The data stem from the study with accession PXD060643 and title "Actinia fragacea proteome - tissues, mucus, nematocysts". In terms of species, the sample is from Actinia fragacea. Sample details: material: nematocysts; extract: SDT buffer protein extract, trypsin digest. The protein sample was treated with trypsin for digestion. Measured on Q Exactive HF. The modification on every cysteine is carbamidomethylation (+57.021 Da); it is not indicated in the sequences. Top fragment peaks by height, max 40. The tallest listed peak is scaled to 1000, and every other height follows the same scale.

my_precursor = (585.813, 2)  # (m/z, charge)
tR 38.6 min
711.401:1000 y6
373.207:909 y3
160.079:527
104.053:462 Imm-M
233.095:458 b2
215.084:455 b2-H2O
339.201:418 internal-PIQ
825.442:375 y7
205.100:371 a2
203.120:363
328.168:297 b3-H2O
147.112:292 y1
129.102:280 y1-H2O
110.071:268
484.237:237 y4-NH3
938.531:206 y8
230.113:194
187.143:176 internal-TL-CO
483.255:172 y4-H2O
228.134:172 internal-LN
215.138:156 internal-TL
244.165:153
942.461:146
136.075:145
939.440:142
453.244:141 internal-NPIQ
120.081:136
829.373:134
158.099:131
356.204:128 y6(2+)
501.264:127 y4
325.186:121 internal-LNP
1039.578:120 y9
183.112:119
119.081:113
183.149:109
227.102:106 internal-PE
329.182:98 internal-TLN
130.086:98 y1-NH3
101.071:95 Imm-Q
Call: MTLNPIQPEK - 99%
Elemental formula: C51H87N13O16S; Calculated mass: 1169.6114 Da; Precursor neutral mass: 1169.611 Da